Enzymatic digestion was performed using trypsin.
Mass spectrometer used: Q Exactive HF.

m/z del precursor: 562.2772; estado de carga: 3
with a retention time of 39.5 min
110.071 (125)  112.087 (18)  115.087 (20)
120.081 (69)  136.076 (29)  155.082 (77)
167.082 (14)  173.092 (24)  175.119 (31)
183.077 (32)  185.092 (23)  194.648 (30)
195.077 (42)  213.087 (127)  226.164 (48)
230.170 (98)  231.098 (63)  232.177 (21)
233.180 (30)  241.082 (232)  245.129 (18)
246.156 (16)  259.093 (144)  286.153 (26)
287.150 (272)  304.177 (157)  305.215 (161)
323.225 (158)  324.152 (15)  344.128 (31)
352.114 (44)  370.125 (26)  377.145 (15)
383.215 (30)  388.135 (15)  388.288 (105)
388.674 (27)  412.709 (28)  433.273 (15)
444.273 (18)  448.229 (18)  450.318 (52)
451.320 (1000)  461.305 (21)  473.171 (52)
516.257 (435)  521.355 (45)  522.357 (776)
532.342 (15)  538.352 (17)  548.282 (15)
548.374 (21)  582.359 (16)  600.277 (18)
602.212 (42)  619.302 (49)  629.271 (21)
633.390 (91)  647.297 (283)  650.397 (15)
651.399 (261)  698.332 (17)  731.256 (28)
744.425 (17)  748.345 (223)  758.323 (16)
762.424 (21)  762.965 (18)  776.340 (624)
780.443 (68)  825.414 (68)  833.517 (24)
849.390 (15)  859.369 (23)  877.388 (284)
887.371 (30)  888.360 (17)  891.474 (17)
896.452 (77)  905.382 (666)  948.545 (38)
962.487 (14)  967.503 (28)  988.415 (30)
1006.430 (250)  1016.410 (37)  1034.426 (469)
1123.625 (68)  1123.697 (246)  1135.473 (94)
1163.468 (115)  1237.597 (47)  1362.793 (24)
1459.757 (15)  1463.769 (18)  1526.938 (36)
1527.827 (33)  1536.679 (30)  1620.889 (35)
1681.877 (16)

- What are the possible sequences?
  1. FRPDMEEEEAK(tmtpro): high

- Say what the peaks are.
  112.087  immonium R-NH3
120.081  immonium F
185.092  int. PD-CO
213.087  int. PD
226.164  y1++
231.098  int. EE-CO
241.082  int. EE-H2O
259.093  int. EE
287.150  b2-NH3
304.177  b2
305.215  intact tag
324.152  b5++
344.128  int. PDM
370.125  int. EEE-H2O
383.215  b3-H2O
388.135  int. EEE
388.674  b6++
451.320  y1
473.171  int. PDME
516.257  b4
522.357  y2
602.212  int. PDMEE
619.302  a5
633.390  y3-H2O
647.297  b5
651.399  y3
731.256  int. PDMEEE
748.345  a6
758.323  b6-H2O
776.340  b6
780.443  y4
877.388  a7
887.371  b7-H2O
888.360  b7-NH3
891.474  y5-H2O
905.382  b7
1006.430  a8
1016.410  b8-H2O
1034.426  b8
1135.473  a9
1163.468  b9

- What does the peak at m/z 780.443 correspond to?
  The ion y4 accounts for m/z 780.443: the last 4 residues (EEAK), charge 1+.

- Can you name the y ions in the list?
  y1, y2, y3 and y4.

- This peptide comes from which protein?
  Proteasome subunit beta type-7 (Psmb7, Q9JHW0), residues 185 to 195.

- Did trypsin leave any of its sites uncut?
  Zero missed sites.